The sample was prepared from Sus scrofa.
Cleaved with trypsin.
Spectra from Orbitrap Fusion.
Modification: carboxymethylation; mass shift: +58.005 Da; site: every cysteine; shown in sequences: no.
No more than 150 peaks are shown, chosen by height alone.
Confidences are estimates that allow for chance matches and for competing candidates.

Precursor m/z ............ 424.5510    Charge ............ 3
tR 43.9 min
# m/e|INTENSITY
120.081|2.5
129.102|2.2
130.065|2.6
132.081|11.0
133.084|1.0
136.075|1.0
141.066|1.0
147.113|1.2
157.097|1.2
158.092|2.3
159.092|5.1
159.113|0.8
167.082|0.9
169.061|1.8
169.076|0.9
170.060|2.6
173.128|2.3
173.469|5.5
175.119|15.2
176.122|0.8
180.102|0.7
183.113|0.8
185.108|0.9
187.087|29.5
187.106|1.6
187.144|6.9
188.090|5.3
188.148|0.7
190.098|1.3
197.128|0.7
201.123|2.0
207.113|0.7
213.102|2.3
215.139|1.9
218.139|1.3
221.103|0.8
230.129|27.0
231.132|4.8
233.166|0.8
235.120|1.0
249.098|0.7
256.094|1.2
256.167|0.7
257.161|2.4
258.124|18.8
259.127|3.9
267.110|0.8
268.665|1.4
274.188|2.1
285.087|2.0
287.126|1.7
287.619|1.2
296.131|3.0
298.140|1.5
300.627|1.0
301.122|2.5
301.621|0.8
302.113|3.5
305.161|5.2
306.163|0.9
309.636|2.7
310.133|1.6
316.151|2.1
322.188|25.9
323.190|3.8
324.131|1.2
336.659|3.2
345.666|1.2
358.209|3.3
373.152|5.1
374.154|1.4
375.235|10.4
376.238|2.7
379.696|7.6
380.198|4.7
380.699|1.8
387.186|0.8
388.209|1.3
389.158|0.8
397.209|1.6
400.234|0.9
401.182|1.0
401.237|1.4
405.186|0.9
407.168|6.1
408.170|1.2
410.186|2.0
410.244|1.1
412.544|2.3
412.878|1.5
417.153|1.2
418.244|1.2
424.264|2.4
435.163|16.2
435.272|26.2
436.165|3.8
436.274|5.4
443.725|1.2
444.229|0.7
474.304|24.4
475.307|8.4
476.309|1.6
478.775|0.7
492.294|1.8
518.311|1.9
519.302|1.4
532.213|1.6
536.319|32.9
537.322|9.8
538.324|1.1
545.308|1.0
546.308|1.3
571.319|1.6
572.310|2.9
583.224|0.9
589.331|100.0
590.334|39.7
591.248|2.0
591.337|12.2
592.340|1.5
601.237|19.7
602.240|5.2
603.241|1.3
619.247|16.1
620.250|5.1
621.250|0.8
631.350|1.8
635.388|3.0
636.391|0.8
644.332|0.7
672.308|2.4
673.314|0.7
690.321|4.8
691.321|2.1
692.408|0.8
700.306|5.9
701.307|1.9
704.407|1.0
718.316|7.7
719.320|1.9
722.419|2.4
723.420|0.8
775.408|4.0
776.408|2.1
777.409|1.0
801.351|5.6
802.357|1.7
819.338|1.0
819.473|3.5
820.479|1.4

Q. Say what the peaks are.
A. imm(F) 120.081, y1-NH3 158.092, b2-H2O 169.061, y1 175.119, y1 isotope 176.122, y3++ 218.139, y4++ 268.665, y2-NH3 305.161, y2-NH3 isotope 306.163, y2 322.188, y2 isotope 323.190, internal GEH 324.131, y7-H2O++ 401.237, b8-H2O++ 410.186, y7++ 410.244, y3-NH3 418.244, b4-H2O 435.163, y3 435.272, b4-H2O isotope 436.165, y3 isotope 436.274, y4-H2O 518.311, b5-H2O 532.213, y4 536.319, y4 isotope 537.322, y4 2nd isotope 538.324, b6-H2O 619.247, b6-H2O isotope 620.250, b6-H2O 2nd isotope 621.250, y5 635.388, y5 isotope 636.391, y6-H2O 704.407, b7-H2O 718.316, b7-H2O isotope 719.320, y6 722.419, y6 isotope 723.420, y7 819.473, y7 isotope 820.479

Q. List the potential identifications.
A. EGEHPSVTLFR
Chance of being right: 0.99
Apparently also in the isolation window: AWDVTVR (2+), giving b2 258.124, y2 274.188, b3 373.152, y3 375.235, y4 474.304, y5 589.331, y6 775.408